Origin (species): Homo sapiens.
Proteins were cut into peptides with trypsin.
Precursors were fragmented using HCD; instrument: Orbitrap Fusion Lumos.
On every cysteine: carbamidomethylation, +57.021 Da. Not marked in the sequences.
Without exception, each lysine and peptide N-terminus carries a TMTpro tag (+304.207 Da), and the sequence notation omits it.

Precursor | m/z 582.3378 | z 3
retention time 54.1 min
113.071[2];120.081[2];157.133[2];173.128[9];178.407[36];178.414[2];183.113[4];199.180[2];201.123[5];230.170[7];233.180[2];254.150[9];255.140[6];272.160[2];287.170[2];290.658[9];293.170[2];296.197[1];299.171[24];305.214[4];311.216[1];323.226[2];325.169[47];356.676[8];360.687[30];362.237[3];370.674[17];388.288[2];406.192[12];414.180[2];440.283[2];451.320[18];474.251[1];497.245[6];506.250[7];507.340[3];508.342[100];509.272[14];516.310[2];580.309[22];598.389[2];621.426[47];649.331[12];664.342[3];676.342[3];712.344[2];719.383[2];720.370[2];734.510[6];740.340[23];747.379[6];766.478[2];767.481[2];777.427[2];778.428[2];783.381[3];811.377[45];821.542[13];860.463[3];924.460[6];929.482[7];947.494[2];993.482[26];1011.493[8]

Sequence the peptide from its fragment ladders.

For the precursor at m/z 582.3378 in charge state 3+, the neutral mass is 1743.992 Da.

y ions: C-terminus first, starting mass water plus a proton (19.018):
y1 451.320: +432.302 = K(+304.21)
y2 508.342: +57.022 = G
y3 621.426: +113.084 = L/I
y4 734.510: +113.084 = L/I
y5 821.542: +87.032 = S
Delta mass, final y ion to intact peptide (MH+): 923.46 = a gap (residues unknown)

Reading from the N-terminal end, the b series starts at a proton (1.007):
b1 362.237: +361.230 = G with the terminal +304.21
b2 509.272: +147.035 = M(+15.99)
b3 580.309: +71.037 = A
b4 740.340: +160.031 = C(+57.02)
b5 811.377: +71.037 = A
b6 924.460: +113.083 = L/I
b7 1011.493: +87.033 = S

Peptide match GM(ox)ACAISILGK; calc. mass 1743.987 Da. The mass differences alone cannot distinguish L from I.

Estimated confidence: very high
Annotation: 173.128 [internal IS-CO], 183.113 [internal IS-H2O], 201.123 [internal IS], 254.150 [internal AIS-H2O], 272.160 [internal AIS], 305.214 [cleaved tag], 311.216 [y_3++], 362.237 [b_1+], 451.320 [y_1+], 508.342 [y_2+], 509.272 [b_2+], 516.310 [b_3-CH4SO+], 580.309 [b_3+], 621.426 [y_3+], 676.342 [b_4-CH4SO+], 712.344 [a_4+], 734.510 [y_4+], 740.340 [b_4+], 747.379 [b_5-CH4SO+], 783.381 [a_5+], 811.377 [b_5+], 821.542 [y_5+], 860.463 [b_6-CH4SO+], 924.460 [b_6+], 947.494 [b_7-CH4SO+], 993.482 [b_7-H2O+], 1011.493 [b_7+]